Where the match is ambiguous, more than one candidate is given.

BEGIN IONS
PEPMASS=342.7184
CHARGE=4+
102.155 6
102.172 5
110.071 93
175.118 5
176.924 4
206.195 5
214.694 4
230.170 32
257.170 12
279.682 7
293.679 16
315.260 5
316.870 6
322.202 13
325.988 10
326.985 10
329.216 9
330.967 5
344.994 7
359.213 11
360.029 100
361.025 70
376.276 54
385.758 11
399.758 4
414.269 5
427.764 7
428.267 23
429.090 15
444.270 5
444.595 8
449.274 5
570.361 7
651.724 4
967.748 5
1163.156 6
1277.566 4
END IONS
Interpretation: [TMT6plex]-RAEVLGHK[TMT6plex] - fairly high
Calculated monoisotopic mass: 1366.8451 Da | Intensity explained: 40% | Bond coverage: 4 of 7 | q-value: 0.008 | Neutral mass: 1366.844 Da
Matched peaks: 110.071 [Imm-H] | 230.170 [intact tag] | 257.170 [y2(2+)] | 293.679 [b3(2+)] | 376.276 [y1] | 399.758 [b5(2+)] | 428.267 [b6(2+)] | 570.361 [y3]

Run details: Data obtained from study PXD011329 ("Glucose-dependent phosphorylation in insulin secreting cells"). Derived from Rattus norvegicus. Experimental condition: strain: INS-1E; material: cell lysate; medium: Krebs-Ringer bicarbonate HEPES buffer; multiplexed conditions: high glucose 16.7 mM and low glucose 2.5 mM at 5, 30 and 60 min. Protease for the digest: trypsin. Spectra were acquired on LTQ Orbitrap Elite.